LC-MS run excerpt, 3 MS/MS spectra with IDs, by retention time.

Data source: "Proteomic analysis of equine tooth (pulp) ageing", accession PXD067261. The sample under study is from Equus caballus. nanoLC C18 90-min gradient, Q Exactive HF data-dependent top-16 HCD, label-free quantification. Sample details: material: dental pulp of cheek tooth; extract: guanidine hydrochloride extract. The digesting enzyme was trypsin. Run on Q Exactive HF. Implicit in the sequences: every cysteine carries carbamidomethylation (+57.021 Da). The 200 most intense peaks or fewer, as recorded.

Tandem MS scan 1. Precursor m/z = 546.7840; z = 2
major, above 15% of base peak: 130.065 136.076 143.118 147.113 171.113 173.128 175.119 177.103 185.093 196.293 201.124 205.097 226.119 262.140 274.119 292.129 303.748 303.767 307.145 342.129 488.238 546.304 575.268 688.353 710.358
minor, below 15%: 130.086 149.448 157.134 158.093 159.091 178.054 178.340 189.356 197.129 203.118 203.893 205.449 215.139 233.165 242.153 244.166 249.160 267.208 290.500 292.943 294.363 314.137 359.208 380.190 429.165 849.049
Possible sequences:
1) GFSLLSPEDK: high, 99%
Mods: none
Monoisotopic mass: 1091.5499 Da
Cleavages seen: 7 of 9
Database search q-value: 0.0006
Protein match: Poly [ADP-ribose] polymerase (PARP1, A0A3Q2HCI1)
Precursor neutral mass: 1091.553 Da
Fragment matches: 130.086 (y1-NH3), 147.113 (y1), 177.103 (a2), 205.097 (b2), 262.140 (y2), 274.119 (b3-H2O), 292.129 (b3), 314.137 (int. SPE), 342.129 (int. PED), 429.165 (int. SPED), 488.238 (y4), 575.268 (y5), 688.353 (y6)

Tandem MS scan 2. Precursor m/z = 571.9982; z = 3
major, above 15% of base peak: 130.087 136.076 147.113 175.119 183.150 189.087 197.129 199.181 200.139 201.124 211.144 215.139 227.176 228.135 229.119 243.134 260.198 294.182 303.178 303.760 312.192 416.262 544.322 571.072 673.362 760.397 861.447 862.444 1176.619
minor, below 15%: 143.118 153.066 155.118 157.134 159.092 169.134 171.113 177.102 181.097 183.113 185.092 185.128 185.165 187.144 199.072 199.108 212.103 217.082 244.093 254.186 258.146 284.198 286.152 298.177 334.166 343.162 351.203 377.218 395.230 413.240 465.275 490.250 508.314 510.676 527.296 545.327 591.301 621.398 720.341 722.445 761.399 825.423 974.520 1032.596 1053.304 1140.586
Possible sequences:
1) LLTPITTLTSEQIQR: high, 99%
Mods: none
Monoisotopic mass: 1712.9672 Da
Cleavages seen: 10 of 14
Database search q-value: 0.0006
Protein match: Collagen alpha-3(VI) chain (COL6A3, A0A5F5PTP6)
Precursor neutral mass: 1712.973 Da
Fragment matches: 175.119 (y1), 199.181 (a2), 227.176 (b2), 286.152 (y2-NH3), 294.182 (int. LTP-H2O), 303.178 (y2), 312.192 (int. LTP), 413.240 (int. TPIT), 416.262 (y3), 527.296 (y4-NH3), 544.322 (y4), 545.327 (y4 isotope), 621.398 (b6-H2O), 673.362 (y5), 722.445 (b7-H2O), 760.397 (y6), 761.399 (y6 isotope), 861.447 (y7), 862.444 (y7 isotope), 974.520 (y8), 1176.619 (y10)

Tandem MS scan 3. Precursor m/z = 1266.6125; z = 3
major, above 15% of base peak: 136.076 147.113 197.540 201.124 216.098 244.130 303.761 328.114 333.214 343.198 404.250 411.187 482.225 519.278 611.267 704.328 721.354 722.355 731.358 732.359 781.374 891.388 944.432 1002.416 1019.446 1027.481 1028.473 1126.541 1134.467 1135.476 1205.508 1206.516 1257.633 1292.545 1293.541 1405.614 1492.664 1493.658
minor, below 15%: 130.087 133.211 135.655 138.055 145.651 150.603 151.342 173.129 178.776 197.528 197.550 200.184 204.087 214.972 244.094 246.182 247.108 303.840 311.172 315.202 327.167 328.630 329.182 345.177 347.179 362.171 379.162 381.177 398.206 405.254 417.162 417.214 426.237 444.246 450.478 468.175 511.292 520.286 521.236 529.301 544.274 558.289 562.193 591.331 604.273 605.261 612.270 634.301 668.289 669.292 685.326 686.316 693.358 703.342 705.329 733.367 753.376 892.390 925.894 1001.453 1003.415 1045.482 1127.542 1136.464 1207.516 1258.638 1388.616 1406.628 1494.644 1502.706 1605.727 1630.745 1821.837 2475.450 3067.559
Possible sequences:
1) SGVVTNYPPSEAEGLYTVISQLSLSADQCPDDASVK: high, 99%
Mods: only the fixed ones
Monoisotopic mass: 3796.7989 Da
Cleavages seen: 18 of 35
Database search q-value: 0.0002
Precursor neutral mass: 3796.816 Da
Fragment matches: 130.087 (y1-NH3), 136.076 (immonium Y), 147.113 (y1), 173.129 (int. VT-CO), 201.124 (int. VT), 216.098 (int. TN), 244.094 (int. DQ), 244.130 (b3), 246.182 (y2), 311.172 (int. ISQ-H2O), 315.202 (y3-H2O), 328.114 (int. PDD), 329.182 (int. ISQ), 333.214 (y3), 343.198 (b4), 379.162 (int. TNY), 404.250 (y4), 405.254 (y4 isotope), 411.187 (int. PPSE), 417.162 (int. SEAE), 426.237 (b5-H2O), 444.246 (b5), 482.225 (int. PPSEA), 519.278 (y5), 520.286 (y5 isotope), 558.289 (b6), 611.267 (int. PPSEAE), 612.270 (int. PPSEAE isotope), 634.301 (y6), 693.358 (a7), 703.342 (b7-H2O), 704.328 (b7-NH3), 705.329 (b7-NH3 isotope), 721.354 (b7), 722.355 (b7 isotope), 731.358 (y7), 732.359 (y7 isotope), 733.367 (y7 2nd isotope), 891.388 (y8), 892.390 (y8 isotope), 1002.416 (y9-NH3), 1003.415 (y9-NH3 isotope), 1019.446 (y9), 1134.467 (y10), 1135.476 (y10 isotope), 1205.508 (y11), 1206.516 (y11 isotope), 1207.516 (y11 2nd isotope), 1292.545 (y12), 1293.541 (y12 isotope), 1492.664 (y14), 1493.658 (y14 isotope)